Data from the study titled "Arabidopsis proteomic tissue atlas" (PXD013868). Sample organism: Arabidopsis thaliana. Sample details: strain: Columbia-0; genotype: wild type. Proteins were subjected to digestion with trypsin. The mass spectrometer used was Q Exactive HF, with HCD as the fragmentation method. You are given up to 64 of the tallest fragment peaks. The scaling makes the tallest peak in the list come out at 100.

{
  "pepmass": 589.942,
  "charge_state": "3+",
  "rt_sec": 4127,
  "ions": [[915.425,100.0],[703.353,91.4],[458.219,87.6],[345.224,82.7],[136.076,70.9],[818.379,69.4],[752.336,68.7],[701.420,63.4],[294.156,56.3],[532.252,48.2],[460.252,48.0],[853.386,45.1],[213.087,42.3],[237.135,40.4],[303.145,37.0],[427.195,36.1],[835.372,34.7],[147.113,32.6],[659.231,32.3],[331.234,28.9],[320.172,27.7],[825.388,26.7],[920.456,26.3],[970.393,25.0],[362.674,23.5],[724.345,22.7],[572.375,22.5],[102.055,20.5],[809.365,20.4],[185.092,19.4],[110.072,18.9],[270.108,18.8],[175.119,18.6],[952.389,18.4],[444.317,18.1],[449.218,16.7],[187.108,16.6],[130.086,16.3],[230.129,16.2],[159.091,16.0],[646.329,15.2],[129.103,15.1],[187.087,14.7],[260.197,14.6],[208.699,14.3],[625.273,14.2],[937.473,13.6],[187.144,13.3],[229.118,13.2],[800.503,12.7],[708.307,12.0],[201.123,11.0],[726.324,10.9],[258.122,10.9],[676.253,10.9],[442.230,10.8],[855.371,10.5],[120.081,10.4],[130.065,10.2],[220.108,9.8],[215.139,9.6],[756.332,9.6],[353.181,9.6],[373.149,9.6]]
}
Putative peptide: YRPDGYTPDGWDGLR (confident)
Modifications: none
Monoisotopic mass: 1766.8012 Da
Explained intensity: 58%
Bond coverage: 10 of 14
Precursor neutral mass: 1766.804 Da
Order not shown by the fragments: Y1-R2, P3-D4, G5-Y6, G13-L14
Peaks accounted for: {"136.076": "imm. Y", "159.091": "imm. W", "175.119": "y1", "185.092": "internal-PD-CO", "213.087": "internal-PD", "270.108": "internal-PDG", "303.145": "b2-NH3", "320.172": "b2", "345.224": "y3", "427.195": "b7(2+)", "449.218": "y8-H2O(2+)", "458.219": "y8(2+)", "460.252": "y4", "532.252": "b4", "646.329": "y5", "703.353": "y6", "724.345": "a6", "752.336": "b6", "818.379": "y7", "825.388": "a7", "835.372": "b7-H2O", "853.386": "b7", "915.425": "y8"}